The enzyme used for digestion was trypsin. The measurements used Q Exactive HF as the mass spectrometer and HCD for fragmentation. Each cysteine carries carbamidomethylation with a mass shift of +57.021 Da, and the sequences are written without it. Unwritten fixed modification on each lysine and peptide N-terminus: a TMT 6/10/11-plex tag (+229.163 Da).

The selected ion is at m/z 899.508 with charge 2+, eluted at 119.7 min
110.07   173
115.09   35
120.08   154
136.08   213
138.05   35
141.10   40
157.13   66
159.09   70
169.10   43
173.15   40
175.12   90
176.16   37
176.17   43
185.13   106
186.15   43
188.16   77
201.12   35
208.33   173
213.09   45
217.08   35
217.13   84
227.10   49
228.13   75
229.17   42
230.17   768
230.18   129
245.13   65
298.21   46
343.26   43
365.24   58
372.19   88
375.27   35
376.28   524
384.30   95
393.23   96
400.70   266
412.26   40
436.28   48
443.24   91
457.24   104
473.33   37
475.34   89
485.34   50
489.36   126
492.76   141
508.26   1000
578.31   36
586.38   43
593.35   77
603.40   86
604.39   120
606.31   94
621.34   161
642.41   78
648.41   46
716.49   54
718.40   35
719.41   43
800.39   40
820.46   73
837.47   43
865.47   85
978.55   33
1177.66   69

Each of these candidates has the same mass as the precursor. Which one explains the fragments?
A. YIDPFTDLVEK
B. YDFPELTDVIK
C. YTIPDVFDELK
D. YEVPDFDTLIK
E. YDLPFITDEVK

Select E (YDLPFITDEVK).

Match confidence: high, 99%
Peak labels:
| m/z | ion |
|---|---|
| 120.08 | immonium F |
| 136.08 | immonium Y |
| 217.08 | internal TD |
| 217.13 | internal PF-CO |
| 230.17 | cleaved tag |
| 245.13 | internal PF |
| 365.24 | a1+ |
| 376.28 | y1+ |
| 393.23 | b1+ |
| 475.34 | y2+ |
| 508.26 | b2+ |
| 586.38 | y3-H2O+ |
| 593.35 | a3+ |
| 604.39 | y3+ |
| 621.34 | b3+ |
| 718.40 | b4+ |
| 719.41 | y4+ |
| 820.46 | y5+ |
| 837.47 | a5+ |
| 865.47 | b5+ |
| 978.55 | b6+ |
| 1177.66 | y8+ |